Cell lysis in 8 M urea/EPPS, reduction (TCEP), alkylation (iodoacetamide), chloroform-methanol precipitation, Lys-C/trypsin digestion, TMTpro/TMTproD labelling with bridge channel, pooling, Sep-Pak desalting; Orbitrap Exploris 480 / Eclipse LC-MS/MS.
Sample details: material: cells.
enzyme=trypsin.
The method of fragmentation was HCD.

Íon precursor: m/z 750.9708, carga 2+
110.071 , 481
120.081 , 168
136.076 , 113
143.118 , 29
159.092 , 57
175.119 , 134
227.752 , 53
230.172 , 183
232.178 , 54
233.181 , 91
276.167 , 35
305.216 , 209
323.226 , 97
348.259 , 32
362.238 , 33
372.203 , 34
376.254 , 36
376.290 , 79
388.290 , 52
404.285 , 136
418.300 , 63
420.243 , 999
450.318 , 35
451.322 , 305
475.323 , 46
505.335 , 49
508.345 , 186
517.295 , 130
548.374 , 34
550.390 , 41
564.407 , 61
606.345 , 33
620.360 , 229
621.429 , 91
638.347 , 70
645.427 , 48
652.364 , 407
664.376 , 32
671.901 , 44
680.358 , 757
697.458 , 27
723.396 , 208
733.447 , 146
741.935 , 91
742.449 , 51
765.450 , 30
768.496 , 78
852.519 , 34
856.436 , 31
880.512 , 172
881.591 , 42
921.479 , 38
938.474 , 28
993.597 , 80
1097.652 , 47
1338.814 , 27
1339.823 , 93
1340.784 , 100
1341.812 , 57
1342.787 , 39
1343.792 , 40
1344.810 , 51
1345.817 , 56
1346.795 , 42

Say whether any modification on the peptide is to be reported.
Yes. What should be reported: a TMTpro tag on the N-terminus and a TMTpro tag on K8.

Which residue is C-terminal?
K, lysine.

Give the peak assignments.
120.081 immonium F
305.216 cleaved tag
376.290 a1
404.285 b1
451.322 y1
505.335 b2
508.345 y2
620.360 b3
621.429 y3
733.447 b4
742.449 prec-NH3++
768.496 y4
852.519 a5
880.512 b5
881.591 y5
993.597 b6
1097.652 y7

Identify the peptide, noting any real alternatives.
  (tmtpro)-VTDLFIGK(tmtpro) - 99%

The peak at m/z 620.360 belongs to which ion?
m/z 620.360 = b3; the first 3 residues (VTD), charge 1+.